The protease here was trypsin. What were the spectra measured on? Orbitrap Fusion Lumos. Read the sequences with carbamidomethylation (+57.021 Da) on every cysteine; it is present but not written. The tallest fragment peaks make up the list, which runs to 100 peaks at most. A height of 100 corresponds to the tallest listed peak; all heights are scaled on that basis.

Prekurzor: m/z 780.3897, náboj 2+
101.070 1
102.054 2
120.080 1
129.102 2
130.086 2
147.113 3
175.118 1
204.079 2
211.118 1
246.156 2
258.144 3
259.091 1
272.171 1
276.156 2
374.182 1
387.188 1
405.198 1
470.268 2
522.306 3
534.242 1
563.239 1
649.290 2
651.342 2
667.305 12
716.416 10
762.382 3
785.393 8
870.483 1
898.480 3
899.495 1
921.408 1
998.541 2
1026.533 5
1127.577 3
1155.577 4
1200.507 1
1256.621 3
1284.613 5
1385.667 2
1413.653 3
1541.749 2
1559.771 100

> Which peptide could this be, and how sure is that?
ARLEWELQEEEK (firm)

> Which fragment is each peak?
101.070 → Q immonium
102.054 → E immonium
129.102 → y1-H2O
130.086 → y1-NH3
147.113 → y1
211.118 → b2-NH3
258.144 → y2-H2O
276.156 → y2
387.188 → y3-H2O
405.198 → y3
470.268 → b4
534.242 → y4
785.393 → b6
870.483 → a7
898.480 → b7
998.541 → a8
1026.533 → b8
1127.577 → a9
1155.577 → b9
1256.621 → a10
1284.613 → b10
1385.667 → a11
1413.653 → b11
1559.771 → parent

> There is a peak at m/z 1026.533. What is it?
m/z 1026.533 corresponds to b8, i.e. the first 8 residues (ARLEWELQ), charge 1+.

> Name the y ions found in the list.
y1, y2, y3 and y4.

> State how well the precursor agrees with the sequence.
+1.4 ppm, based on a calculated m/z of 780.3886.